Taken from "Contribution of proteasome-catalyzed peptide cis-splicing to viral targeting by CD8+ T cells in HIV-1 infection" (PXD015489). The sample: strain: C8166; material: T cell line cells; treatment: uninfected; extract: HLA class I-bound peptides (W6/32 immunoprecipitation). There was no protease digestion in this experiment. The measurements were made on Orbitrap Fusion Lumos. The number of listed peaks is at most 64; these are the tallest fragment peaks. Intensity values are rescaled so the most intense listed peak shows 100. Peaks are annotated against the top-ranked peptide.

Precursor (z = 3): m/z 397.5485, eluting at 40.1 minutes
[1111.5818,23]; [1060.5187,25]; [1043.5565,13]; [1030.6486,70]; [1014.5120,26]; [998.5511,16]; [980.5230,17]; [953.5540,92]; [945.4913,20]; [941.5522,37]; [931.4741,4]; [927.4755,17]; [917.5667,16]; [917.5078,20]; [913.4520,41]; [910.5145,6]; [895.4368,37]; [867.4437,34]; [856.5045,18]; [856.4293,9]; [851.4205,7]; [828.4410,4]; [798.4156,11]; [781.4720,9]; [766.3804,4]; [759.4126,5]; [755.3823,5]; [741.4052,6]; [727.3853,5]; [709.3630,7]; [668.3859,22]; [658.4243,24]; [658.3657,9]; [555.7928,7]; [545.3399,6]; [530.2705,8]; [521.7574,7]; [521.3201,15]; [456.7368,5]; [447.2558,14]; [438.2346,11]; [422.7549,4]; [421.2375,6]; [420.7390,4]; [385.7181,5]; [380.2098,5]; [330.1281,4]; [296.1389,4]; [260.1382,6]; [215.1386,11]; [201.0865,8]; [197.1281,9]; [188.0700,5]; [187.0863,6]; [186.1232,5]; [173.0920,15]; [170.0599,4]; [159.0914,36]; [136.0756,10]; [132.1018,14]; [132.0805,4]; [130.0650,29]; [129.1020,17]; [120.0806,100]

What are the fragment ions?
132.1018 is y1, 1043.5565 is y8, 530.2705 is b4, 658.3657 is b5, 759.4126 is b6, 380.2098 is b6 2+, 945.4913 is b7, 741.4052 is b6-H2O, 927.4755 is b7-H2O, 521.7574 is b8-NH3 2+, 120.0806 is imm. F, 159.0914 is imm. W

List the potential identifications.
FPREKTWNI 0.99

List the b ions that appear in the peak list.
b4, b5, b6 and b7.

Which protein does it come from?
Patatin-like phospholipase domain-containing protein 2 (PNPLA2, Q96AD5), residues 2 to 10.

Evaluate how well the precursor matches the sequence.
The deviation from the calculated m/z of 397.5487 is -0.6 ppm.

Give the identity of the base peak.
What appears at m/z 120.0806 is imm. F, namely the immonium ion of phenylalanine.